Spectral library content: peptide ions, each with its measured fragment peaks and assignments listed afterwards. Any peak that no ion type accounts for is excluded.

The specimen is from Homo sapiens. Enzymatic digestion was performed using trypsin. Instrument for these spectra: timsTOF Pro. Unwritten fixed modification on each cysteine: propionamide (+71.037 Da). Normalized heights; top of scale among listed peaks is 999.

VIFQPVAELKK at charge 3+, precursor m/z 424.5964
275.209 90 y2
276.137 112 FQ internal
325.190 44 QPV internal
344.225 45 y6++
388.296 132 y3
392.746 42 y7++
397.210 293 PVAE internal
447.780 74 y8-H2O++
448.277 76 y8-H2O++ iso1
517.335 264 y4
588.372 875 y5
638.385 68 PVAELK internal
687.433 80 y6
784.493 999 y7
895.515 47 y8-NH3
Certainty: firm

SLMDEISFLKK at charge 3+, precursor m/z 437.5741
275.209 288 y2
358.162 96 DEI internal
376.121 365 MDE internal
423.761 144 y7-H2O++
490.280 90 y8++
535.358 243 y4
555.804 230 y9++
604.393 90 y5-H2O
622.395 999 y5
735.475 369 y6
846.512 104 y7-H2O
864.516 162 y7
979.546 774 y8
Certainty: firm